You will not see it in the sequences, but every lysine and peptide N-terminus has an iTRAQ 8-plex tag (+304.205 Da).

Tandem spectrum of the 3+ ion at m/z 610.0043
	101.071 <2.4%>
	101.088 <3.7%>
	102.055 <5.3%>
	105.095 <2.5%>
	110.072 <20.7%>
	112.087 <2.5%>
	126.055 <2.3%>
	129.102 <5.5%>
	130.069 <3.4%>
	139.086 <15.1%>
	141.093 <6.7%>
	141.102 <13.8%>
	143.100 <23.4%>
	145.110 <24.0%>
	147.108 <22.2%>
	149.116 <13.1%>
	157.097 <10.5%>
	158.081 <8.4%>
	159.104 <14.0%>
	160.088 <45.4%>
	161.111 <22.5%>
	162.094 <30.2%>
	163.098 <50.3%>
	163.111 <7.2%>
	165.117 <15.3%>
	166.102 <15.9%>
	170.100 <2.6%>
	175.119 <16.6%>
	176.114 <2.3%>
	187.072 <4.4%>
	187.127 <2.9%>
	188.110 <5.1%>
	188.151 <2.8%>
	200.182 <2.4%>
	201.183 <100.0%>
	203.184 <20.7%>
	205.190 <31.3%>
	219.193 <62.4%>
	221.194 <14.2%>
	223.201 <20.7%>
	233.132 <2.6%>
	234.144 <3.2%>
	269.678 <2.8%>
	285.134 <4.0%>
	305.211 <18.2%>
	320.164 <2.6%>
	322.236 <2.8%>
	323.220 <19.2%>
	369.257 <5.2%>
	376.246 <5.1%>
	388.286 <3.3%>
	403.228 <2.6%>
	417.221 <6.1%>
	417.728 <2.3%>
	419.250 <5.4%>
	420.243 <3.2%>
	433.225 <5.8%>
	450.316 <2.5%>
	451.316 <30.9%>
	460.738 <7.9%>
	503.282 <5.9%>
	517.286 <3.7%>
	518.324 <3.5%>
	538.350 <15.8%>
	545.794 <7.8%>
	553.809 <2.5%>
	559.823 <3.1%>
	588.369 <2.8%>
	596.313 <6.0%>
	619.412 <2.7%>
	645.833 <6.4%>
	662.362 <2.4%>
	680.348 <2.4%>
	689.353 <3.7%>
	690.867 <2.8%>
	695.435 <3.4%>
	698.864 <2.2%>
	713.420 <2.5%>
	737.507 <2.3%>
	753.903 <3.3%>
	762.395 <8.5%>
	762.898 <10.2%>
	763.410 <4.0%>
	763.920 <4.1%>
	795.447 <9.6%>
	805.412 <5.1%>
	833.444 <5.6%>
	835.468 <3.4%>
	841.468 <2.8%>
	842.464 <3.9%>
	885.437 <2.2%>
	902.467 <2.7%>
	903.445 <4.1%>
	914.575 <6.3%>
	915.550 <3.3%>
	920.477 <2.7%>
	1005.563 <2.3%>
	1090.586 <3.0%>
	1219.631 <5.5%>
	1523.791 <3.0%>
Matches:
#1 NREESLGEASK - fairly confident
Modifications: only the fixed ones
Calculated monoisotopic mass: 1826.9948 Da
Error: -2.0 ppm
Backbone bonds with an ion: 8 of 10
Protein match: Spectrin beta chain (A0A3Q1EEU2)
Protein's organism: Acanthochromis polyacanthus
Residues the ladder does not order: R2-E4
Peak labels: 451.32 y_1 | 305.21 whole tag | 538.35 y_2 | 795.45 y_5 | 460.74 b_5^2+ | 545.79 b_7^2+ | 645.83 b_9^2+ | 417.22 b_4^2+ | 833.44 b_4 | 1219.63 b_8 | 419.25 b_1 | 102.06 imm. E | 903.45 b_5-17 | 689.35 b_10^2+ | 517.29 b_6^2+ | 1090.59 b_7 | 269.68 y_2^2+ | 902.47 b_5-18 | 920.48 b_5 | 553.81 y_8-18^2+ | 112.09 imm. R-17 | 680.35 b_10-18^2+

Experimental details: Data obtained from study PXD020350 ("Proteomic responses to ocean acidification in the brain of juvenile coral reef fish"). Material from Acanthochromis polyacanthus was analysed. Experimental condition: material: whole brain; time: juvenile, 5 weeks old; extract: protein, tryptic peptides, SCX fractionated; mixed channels: control and elevated CO2 (short-term, long-term, inter-generational) for sensitive and tolerant parental phenotypes. The digesting enzyme was trypsin. These spectra were measured on Q Exactive HF.